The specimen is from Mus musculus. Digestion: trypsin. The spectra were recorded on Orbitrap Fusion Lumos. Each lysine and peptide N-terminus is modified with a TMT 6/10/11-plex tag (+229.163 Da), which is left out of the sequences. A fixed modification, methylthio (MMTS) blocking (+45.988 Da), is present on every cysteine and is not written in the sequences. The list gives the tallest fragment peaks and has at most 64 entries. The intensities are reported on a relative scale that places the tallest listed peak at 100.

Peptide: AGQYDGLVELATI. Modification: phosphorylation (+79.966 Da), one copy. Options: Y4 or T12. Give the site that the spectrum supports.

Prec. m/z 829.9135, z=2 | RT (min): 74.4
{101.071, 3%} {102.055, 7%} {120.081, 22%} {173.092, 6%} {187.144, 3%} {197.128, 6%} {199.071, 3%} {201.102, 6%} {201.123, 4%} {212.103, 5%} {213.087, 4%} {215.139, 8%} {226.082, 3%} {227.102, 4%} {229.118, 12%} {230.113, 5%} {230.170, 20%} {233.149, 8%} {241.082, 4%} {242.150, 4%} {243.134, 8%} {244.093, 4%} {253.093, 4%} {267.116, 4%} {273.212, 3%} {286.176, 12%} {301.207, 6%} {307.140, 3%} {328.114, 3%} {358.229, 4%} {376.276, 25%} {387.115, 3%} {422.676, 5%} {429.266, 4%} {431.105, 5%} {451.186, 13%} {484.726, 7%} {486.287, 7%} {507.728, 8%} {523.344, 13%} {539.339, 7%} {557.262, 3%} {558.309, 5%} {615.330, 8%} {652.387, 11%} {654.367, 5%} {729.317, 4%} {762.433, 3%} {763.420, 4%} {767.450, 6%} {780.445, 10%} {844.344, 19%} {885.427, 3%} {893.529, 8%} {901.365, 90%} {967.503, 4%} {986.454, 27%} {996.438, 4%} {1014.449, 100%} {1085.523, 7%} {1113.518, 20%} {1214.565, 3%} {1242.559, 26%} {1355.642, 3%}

The peptide is AGQY(ph)DGLVELATI, with the modification on Y4. Checked against b6 at 901.365, b7 at 1014.449 and b9 at 1242.559: Y4 fits, no fit for T12.

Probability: 99%
Assigned peaks: imm. Q = 101.071, imm. E = 102.055, int AT = 173.092, int VE-CO = 201.123, y2-H2O = 215.139, int VE = 229.118, whole tag = 230.170, y2 = 233.149, int EL = 243.134, a1 = 273.212, y3-H2O = 286.176, b1 = 301.207, b2 = 358.229, b3 = 486.287, b4 = 729.317, b5 = 844.344, b6 = 901.365, a7 = 986.454, b7-H2O = 996.438, b7 = 1014.449, a8 = 1085.523, b8 = 1113.518, a9 = 1214.565, b9 = 1242.559, b10 = 1355.642